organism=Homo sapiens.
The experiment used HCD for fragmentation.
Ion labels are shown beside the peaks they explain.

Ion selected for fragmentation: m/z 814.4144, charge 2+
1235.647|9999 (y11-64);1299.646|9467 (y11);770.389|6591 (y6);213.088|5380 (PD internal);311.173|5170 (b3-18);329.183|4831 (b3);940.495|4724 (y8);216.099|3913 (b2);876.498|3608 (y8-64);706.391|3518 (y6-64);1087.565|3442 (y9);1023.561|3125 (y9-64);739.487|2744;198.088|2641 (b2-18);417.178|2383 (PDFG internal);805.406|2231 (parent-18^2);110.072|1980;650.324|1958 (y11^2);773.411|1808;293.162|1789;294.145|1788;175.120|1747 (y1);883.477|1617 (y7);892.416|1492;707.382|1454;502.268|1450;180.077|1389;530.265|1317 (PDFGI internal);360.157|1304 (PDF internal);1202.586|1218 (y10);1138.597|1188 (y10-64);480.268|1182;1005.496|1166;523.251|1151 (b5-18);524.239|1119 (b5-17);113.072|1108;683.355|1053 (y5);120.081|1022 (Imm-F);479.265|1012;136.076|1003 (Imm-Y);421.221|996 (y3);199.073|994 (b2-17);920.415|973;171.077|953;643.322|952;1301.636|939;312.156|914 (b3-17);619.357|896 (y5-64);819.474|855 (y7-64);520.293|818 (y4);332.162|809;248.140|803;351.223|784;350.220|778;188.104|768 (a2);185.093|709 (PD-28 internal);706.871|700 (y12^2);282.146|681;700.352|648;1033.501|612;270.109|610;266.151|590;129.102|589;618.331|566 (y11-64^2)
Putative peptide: QSLPDFGISYVM(+15.99)VR, 99%
Error: +4.1 ppm | Explained intensity: 75% | Bond coverage: 11 of 13 | Organism: Homo sapiens | Observed mass: 1626.814 Da